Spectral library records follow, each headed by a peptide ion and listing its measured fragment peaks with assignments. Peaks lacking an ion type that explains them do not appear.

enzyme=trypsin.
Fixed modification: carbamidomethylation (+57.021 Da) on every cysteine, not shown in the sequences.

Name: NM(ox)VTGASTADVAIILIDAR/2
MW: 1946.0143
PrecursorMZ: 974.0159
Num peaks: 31
175.118 21 y1
183.112 5 VT-H2O internal
198.087 5 b2-CH4SO
201.123 27 VT internal
229.118 17 ID internal
245.059 10 b2-NH3
246.156 45 y2
262.085 100 b2
297.155 11 b3-CH4SO
342.201 19 LID internal
361.153 38 b3
361.182 12 y3
455.285 15 ILID internal
462.200 13 b4
474.267 5 y4
501.210 5 b5-H2O
526.263 4 b6-CH4SO
573.231 5 b6-NH3
587.349 24 y5
590.260 10 b6
700.433 23 y6
813.516 10 y7
884.555 20 y8
983.625 18 y9
1098.645 20 y10
1169.685 29 y11
1270.741 33 y12
1357.766 68 y13
1428.799 18 y14
1485.823 58 y15
1685.931 15 y17
Confidence: 0.99

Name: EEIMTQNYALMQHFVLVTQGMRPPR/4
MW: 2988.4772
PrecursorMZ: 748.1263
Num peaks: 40
102.055 11 a1
104.053 16 immonium M
120.081 11 immonium F
136.075 18 immonium Y
175.119 14 y1
217.137 16 IM-CO internal
230.113 38 TQ internal
231.097 39 a2
233.095 11 MT internal
241.081 32 b2-H2O
245.131 11 IM internal
250.118 14 NY-CO internal
259.092 85 b2
278.113 12 NY internal
354.165 41 b3-H2O
369.224 14 y3
372.176 31 b3
513.284 12 y13³⁺
577.826 14 y10²⁺
599.650 12 y15³⁺
627.359 21 y11²⁺
637.347 12 y16³⁺
637.679 16 y16³⁺ 13C
661.024 21 y17³⁺
661.357 29 y17³⁺ 13C
700.893 44 y12²⁺
715.379 17 y18³⁺
715.714 25 y18³⁺ 13C
753.391 25 y19³⁺
769.421 65 y13²⁺
829.760 15 y21³⁺
833.452 48 y14²⁺
898.972 77 y15²⁺
899.473 93 y15²⁺ 13C
955.513 72 y16²⁺
991.032 90 y17²⁺
1072.566 52 y18²⁺
1129.584 57 y19²⁺
1130.086 100 y19²⁺ 13C
1193.610 11 y20²⁺
Confidence: 0.99

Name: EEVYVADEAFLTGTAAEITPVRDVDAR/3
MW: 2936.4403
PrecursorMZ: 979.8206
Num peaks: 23
120.081 11 immonium F
136.076 23 immonium Y
175.119 9 y1
215.139 8 LT internal
231.097 9 a2
235.144 7 VY-CO internal
243.134 21 EI internal
246.156 50 y2
259.092 29 b2
263.138 10 VY internal
340.149 9 b3-H2O
358.161 26 b3
521.219 8 b4
785.911 20 y15²⁺
836.434 7 y16²⁺
892.977 8 y17²⁺
966.515 43 y18²⁺
1002.028 26 y19²⁺
1066.548 23 y20²⁺
1124.067 44 y21²⁺
1159.582 100 y22²⁺
1209.112 48 y23²⁺
1290.643 37 y24²⁺
Confidence: 0.99

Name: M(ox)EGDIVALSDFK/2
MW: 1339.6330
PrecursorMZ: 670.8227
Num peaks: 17
120.081 49 immonium F
129.102 75 y1-H2O
130.086 47 y1-NH3
147.112 47 y1
249.090 48 a2
259.075 14 b2-H2O
277.085 17 b2
277.154 14 y2-NH3
294.181 66 y2
449.132 82 b4
496.237 58 y4
562.213 15 b5
609.321 53 y5
680.360 100 y6
779.431 96 y7
892.512 19 y8
1064.564 89 y10
Confidence: 0.99